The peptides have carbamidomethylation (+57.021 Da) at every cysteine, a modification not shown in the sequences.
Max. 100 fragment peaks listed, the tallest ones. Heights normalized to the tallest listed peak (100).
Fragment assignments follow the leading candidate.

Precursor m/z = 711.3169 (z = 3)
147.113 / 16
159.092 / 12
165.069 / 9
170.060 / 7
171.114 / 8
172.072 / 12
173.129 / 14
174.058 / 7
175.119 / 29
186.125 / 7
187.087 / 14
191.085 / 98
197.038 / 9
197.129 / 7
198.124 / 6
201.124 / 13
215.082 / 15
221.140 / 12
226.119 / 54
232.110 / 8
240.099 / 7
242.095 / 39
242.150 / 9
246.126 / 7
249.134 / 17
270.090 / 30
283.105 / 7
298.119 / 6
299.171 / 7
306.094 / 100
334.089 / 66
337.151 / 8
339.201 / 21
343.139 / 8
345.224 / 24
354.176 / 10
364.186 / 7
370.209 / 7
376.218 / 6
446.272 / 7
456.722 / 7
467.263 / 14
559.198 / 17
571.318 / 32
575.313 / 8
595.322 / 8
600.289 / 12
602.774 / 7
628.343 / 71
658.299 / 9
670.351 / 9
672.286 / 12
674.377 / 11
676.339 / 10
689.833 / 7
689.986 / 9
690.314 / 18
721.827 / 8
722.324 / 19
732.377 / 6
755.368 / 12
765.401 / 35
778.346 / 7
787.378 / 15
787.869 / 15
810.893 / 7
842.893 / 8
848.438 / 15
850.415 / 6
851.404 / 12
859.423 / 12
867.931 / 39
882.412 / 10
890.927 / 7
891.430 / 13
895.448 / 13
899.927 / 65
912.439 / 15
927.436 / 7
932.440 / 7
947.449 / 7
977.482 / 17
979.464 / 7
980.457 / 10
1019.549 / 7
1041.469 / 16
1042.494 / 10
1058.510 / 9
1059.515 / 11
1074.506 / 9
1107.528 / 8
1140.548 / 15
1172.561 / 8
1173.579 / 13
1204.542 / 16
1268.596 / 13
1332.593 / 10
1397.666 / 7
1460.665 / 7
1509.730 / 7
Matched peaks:
| m/z | ion |
|---|---|
| 175.119 | y1+ +R |
| 345.224 | y3+ +GL |
| 571.318 | y5+ +PE |
| 628.343 | y6+ +G |
| 765.401 | y7+ +H |
| 912.439 | y8+ +M[Oxidation] |
| 456.722 | y8++ |
| 1041.469 | y9+ +E |
| 1204.542 | y10+ +Y |
| 602.774 | y10++ |
| 1332.593 | y11+ +Q |
| 1460.665 | y12+ +Q |
| 787.378 | y13++ +L |
| 851.404 | y14++ +Q |
| 899.927 | y15++ +P |
| 600.289 | y15+++ |
| 174.058 | b1+ +[Acetyl]-M |
| 334.089 | b2+ +C |
| 559.198 | b4+ +PQ |
| 672.286 | b5+ +L |
| 848.438 | y8-CH4SO+ |
| 977.482 | y9-CH4SO+ |
| 1140.548 | y10-CH4SO+ |
| 1268.596 | y11-CH4SO+ |
| 658.299 | y11-NH3++ |
| 721.827 | y12-H2O++ |
| 722.324 | y12-NH3++ |
| 842.893 | y14-NH3++ |
| 867.931 | y15-CH4SO++ |
| 890.927 | y15-H2O++ |
| 891.430 | y15-NH3++ |
| 306.094 | a2+ |
| 689.986 | prec-CH4SO+++ |
| 171.114 | int(GL) |
| 198.124 | int(PQ-CO) |
| 226.119 | int(PQ) |
| 242.150 | int(QL) |
| 339.201 | int(PQL) |
| 370.209 | int(QLQ) |
| 467.263 | int(PQLQ) |
| 595.322 | int(PQLQQ) |
| 690.314 | prec-CH4SO+++ 13C |
Rank 1: [Acetyl]-MCPQLQQYEM[Oxidation]HGPEGLR
Posterior probability: 0.90
Close rivals: none
Mods: acetylation on the N-terminus and oxidation on M10; Formula: C89H138N26O29S3; Theoretical neutral mass: 2130.9285 Da; Precursor error: +0.2 ppm; Intensity explained: 57%; Backbone bonds with an ion: 14 of 16

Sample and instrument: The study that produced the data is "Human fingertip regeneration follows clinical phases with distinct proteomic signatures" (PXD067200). The sample originates from Homo sapiens. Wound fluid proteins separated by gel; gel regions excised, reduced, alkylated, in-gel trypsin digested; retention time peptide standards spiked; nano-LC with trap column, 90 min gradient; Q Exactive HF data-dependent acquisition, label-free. Sample conditions: material: wound fluid; clinical group: fingertip amputation wound; treatment: silicone finger cap. Digestion: trypsin. Data acquired on Q Exactive HF.